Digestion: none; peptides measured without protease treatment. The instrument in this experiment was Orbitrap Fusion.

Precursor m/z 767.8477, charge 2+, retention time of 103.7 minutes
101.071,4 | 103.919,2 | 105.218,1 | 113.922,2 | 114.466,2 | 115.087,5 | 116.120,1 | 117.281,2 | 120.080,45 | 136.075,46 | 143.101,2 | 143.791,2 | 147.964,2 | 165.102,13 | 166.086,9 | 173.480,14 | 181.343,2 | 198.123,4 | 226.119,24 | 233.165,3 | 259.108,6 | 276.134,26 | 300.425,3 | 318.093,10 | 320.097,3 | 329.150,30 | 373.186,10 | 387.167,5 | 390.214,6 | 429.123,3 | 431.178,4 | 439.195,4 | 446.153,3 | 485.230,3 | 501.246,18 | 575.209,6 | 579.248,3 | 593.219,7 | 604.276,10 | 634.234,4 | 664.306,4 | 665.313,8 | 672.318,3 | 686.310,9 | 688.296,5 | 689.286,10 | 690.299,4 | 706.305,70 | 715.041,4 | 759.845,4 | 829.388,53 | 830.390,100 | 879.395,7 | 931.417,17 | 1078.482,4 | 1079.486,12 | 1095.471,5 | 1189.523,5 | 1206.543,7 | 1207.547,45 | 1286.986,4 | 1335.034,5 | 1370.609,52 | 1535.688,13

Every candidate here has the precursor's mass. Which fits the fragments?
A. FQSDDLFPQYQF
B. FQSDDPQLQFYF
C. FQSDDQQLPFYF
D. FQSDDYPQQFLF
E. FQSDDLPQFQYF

Candidate E.

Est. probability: 99%
Peak identities:
  101.071 immonium Q
  120.080 immonium F
  136.075 immonium Y
  166.086 y1
  198.123 int(PQ-CO)
  226.119 int(PQ)
  259.108 b2-NH3
  276.134 b2
  318.093 int(SDD)
  329.150 y2
  373.186 int(PQF)
  431.178 int(SDDL)
  439.195 y3-H2O
  446.153 int(QSDD)
  501.246 int(PQFQ)
  575.209 b5-H2O
  593.219 b5
  604.276 y4
  664.306 int(PQFQY)
  688.296 b6-H2O
  706.305 b6
  829.388 y6
  931.417 b8
  1078.482 b9
  1189.523 b10-NH3
  1206.543 b10